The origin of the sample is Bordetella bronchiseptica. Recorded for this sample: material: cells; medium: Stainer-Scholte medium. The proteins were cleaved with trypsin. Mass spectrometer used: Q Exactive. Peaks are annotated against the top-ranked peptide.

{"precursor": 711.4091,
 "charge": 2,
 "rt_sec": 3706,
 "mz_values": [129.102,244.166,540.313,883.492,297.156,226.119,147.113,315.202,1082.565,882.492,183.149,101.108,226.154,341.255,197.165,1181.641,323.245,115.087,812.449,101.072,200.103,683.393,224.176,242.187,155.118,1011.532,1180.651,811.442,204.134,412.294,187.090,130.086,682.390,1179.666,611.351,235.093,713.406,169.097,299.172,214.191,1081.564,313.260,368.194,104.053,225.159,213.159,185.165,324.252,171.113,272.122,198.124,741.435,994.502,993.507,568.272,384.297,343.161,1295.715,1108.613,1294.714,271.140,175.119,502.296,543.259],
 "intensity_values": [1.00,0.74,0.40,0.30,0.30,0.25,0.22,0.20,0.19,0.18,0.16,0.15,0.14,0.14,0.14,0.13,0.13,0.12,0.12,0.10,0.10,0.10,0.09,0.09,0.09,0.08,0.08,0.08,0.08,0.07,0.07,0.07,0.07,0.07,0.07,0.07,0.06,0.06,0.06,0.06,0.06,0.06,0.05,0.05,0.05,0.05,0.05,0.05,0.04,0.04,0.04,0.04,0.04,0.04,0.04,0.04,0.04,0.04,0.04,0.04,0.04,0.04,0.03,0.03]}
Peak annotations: 101.07 [imm Q], 101.11 [a1], 129.10 [y1-H2O], 130.09 [y1-NH3], 147.11 [y1], 214.19 [a2], 224.18 [b2-H2O], 225.16 [b2-NH3], 226.15 [y2-H2O], 242.19 [b2], 244.17 [y2], 271.14 [int(AQA)], 272.12 [int(AEA)], 297.16 [int(APQ)], 299.17 [int(VAQ)], 313.26 [a3], 315.20 [y3], 323.25 [b3-H2O], 341.26 [b3], 343.16 [int(AEAA)], 368.19 [int(AAPQ)], 384.30 [a4], 412.29 [b4], 540.31 [y5], 611.35 [y6], 682.39 [y7], 993.51 [y10-NH3], 994.50 [y10-NH3 isotope], 1081.56 [y11]
Possible peptides: {"KLVAQAEAAPQAPK": "99%"}
PTMs: none; Formula: C63H108N18O19; Monoisotopic mass: 1420.8038 Da; Matched intensity: 60%; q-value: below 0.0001; Protein match: NlpB/DapX lipoprotein domain protein (L490_1485, A0ABR4RCK1); Residues: 245-258; Residues whose order the peaks leave open: K1-L2, Q5-E7, P10-Q11